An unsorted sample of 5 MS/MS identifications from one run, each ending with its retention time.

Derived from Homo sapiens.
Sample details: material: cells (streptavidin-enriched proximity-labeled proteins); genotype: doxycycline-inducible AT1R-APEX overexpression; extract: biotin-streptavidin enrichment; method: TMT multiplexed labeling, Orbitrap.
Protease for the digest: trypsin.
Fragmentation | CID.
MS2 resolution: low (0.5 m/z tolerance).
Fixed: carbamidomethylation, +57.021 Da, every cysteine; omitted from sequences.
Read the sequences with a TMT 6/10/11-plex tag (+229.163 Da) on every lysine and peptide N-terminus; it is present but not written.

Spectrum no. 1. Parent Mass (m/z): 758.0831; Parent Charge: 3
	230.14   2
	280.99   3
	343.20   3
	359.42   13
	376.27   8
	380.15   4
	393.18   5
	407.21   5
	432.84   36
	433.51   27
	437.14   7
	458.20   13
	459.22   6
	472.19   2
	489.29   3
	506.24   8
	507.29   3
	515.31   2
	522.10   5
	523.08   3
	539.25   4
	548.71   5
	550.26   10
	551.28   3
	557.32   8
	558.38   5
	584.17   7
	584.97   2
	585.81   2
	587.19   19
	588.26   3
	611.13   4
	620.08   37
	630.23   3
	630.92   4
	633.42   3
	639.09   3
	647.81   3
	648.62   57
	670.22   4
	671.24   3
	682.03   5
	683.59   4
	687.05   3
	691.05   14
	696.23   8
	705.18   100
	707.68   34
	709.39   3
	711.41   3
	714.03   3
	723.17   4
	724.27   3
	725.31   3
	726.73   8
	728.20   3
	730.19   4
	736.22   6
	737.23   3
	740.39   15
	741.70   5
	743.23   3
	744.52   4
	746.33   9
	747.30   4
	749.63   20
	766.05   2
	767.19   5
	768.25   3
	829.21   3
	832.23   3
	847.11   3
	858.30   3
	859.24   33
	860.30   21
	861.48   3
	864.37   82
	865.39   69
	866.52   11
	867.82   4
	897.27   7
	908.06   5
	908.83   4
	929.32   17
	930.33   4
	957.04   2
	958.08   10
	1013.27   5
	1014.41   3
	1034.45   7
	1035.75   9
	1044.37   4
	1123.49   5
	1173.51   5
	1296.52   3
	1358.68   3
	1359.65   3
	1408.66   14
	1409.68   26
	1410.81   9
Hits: {"CPSGDLPGPGAGIPPLVVPSR": 0.99}
Identified fragments: {"705.18": "b13^2+", "864.37": "y8", "648.62": "b12^2+", "620.08": "b11^2+", "432.84": "y8^2+", "707.68": "y15^2+", "859.24": "b6", "860.30": "b6 M+1", "1408.66": "b13", "458.20": "y4", "359.42": "y3", "746.33": "b5", "557.32": "y5", "1034.45": "y10", "747.30": "b5 M+1", "539.25": "y5-H2O", "670.22": "y6"}
tR = 67.7 min

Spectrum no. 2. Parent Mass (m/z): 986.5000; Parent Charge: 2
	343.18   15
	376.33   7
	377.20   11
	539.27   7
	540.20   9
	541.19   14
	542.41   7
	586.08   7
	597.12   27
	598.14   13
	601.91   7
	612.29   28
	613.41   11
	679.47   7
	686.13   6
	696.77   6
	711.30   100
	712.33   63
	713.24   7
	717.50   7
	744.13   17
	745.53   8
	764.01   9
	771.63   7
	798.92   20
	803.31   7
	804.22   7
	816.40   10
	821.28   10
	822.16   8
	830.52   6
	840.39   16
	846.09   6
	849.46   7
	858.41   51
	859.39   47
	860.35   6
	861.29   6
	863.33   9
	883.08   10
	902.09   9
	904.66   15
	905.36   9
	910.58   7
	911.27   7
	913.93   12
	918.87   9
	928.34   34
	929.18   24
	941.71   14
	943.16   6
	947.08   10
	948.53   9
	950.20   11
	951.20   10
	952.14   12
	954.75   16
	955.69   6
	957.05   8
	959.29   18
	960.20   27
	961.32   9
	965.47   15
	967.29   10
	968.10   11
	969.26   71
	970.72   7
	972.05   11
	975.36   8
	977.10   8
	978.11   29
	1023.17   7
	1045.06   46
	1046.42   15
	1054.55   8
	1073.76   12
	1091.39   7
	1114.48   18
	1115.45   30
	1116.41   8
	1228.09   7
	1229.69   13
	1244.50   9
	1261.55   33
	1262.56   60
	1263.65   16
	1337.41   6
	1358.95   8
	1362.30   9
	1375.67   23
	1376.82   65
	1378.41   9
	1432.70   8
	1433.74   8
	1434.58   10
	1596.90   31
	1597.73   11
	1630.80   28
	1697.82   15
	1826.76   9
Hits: {"LPTAVFEGPSFGYTEQ": 0.99}
Identified fragments: {"711.30": "b5", "858.41": "b6", "928.34": "y8", "1261.55": "y11", "612.29": "b4", "597.12": "y5", "929.18": "y8 M+1", "1375.67": "b11", "1114.48": "y10", "744.13": "y6", "840.39": "b6-H2O", "343.18": "b1", "541.19": "b3", "598.14": "y5 M+1", "613.41": "b4 M+1", "377.20": "y3", "967.29": "y9-H2O", "540.20": "y4", "1244.50": "y11-NH3", "1432.70": "b12", "1433.74": "b12 M+1", "911.27": "y8-NH3", "830.52": "a6"}
tR = 78.6 min

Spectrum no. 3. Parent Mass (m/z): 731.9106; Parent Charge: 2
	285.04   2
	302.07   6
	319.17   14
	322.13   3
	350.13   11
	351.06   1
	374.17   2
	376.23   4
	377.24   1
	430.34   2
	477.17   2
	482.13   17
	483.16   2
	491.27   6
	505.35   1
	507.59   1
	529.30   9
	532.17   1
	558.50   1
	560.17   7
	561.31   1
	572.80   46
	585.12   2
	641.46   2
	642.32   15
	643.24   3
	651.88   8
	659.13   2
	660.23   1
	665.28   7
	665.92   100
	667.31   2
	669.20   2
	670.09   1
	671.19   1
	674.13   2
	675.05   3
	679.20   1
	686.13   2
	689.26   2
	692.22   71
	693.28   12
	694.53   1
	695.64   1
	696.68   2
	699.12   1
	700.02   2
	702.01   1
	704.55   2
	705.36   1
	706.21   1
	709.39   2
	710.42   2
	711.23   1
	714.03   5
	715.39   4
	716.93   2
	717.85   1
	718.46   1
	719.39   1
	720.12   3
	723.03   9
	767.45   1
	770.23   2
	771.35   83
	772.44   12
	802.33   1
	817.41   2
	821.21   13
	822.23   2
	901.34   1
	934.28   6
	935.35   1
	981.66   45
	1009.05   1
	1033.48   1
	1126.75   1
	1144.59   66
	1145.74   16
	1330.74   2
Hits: {"SIVLEPIYWN": 0.99}
Identified fragments: {"771.35": "b5", "692.22": "y5", "1144.59": "b8", "981.66": "b7", "482.13": "y3", "1145.74": "b8 M+1", "642.32": "b4", "319.17": "y2", "821.21": "y6", "693.28": "y5 M+1", "772.44": "b5 M+1", "529.30": "b3", "723.03": "precursor-H2O^2+", "302.07": "y2-NH3", "934.28": "y7", "643.24": "b4 M+1", "822.23": "y6 M+1", "430.34": "b2", "1330.74": "b9", "483.16": "y3 M+1", "935.35": "y7 M+1"}
tR = 83.2 min

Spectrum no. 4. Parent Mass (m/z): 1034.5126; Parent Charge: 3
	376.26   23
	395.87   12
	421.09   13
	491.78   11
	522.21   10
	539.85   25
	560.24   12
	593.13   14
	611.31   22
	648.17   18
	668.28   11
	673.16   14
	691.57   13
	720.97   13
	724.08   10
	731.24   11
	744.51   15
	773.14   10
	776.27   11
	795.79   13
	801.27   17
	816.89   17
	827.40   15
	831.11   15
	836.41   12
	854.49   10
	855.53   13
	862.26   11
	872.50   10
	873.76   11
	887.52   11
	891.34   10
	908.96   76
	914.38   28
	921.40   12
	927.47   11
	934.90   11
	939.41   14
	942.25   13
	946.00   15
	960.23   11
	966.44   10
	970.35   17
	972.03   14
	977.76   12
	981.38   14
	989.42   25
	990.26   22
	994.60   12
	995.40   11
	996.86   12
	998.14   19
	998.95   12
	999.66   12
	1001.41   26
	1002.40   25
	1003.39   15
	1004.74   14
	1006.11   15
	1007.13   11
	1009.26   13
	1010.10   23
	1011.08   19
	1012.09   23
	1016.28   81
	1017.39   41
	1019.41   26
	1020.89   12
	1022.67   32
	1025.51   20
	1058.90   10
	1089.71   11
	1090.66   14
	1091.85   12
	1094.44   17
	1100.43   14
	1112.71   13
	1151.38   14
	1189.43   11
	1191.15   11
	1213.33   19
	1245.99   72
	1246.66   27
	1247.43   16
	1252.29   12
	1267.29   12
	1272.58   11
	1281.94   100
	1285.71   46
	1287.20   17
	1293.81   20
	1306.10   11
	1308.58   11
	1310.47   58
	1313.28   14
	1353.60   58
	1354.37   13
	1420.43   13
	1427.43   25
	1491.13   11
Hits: {"GTSPTQIWCNNSQLPVDHILAGSFET": 0.99}
Identified fragments: {"1281.94": "b21^2+", "908.96": "b14^2+", "1245.99": "b20^2+", "1353.60": "b23^2+", "1310.47": "b22^2+", "1285.71": "y12", "914.38": "b7", "1001.41": "y18^2+", "1427.43": "b24^2+", "611.31": "y6", "1094.44": "y19^2+", "801.27": "b6", "1100.43": "b8", "921.40": "y17^2+", "522.21": "y5-H2O"}
tR = 86.3 min

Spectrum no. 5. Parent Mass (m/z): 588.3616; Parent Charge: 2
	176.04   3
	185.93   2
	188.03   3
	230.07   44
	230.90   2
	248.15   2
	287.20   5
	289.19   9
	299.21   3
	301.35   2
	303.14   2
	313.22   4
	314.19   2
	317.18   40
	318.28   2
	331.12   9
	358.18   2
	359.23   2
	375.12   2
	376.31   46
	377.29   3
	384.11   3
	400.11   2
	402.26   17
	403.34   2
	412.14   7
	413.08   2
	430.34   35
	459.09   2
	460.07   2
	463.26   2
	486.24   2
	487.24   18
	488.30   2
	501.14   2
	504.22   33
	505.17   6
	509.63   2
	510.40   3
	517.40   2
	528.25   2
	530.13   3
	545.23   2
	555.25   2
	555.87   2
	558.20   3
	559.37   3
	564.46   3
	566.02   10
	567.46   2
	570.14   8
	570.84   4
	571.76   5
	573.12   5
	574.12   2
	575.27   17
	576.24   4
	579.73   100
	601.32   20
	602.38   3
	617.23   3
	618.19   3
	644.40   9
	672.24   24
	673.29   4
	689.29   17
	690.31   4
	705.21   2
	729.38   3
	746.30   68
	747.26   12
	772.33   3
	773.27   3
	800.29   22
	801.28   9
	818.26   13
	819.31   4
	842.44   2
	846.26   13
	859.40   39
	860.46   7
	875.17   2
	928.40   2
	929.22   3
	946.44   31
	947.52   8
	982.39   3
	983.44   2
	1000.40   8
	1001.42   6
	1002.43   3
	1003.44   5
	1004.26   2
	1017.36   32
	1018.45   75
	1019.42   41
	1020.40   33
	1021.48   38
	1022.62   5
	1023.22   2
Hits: {"SIGNAQK": 0.99}
Identified fragments: {"579.73": "precursor-H2O^2+", "746.30": "y5", "376.31": "y1", "317.18": "b1", "859.40": "y6", "430.34": "y6^2+ or b2", "504.22": "y2", "672.24": "b5", "800.29": "b6", "601.32": "b4", "487.24": "b3", "689.29": "y4", "575.27": "y3", "402.26": "a2", "747.26": "y5 M+1", "289.19": "a1", "801.28": "b6 M+1", "412.14": "b2-H2O", "860.46": "y6 M+1", "505.17": "y2 M+1", "673.29": "b5 M+1", "690.31": "y4 M+1", "576.24": "y3 M+1", "602.38": "b4 M+1", "772.33": "a6", "558.20": "y3-NH3", "729.38": "y5-NH3", "377.29": "y1 M+1", "486.24": "y2-H2O", "488.30": "b3 M+1", "413.08": "b2-H2O M+1"}
tR = 12.6 min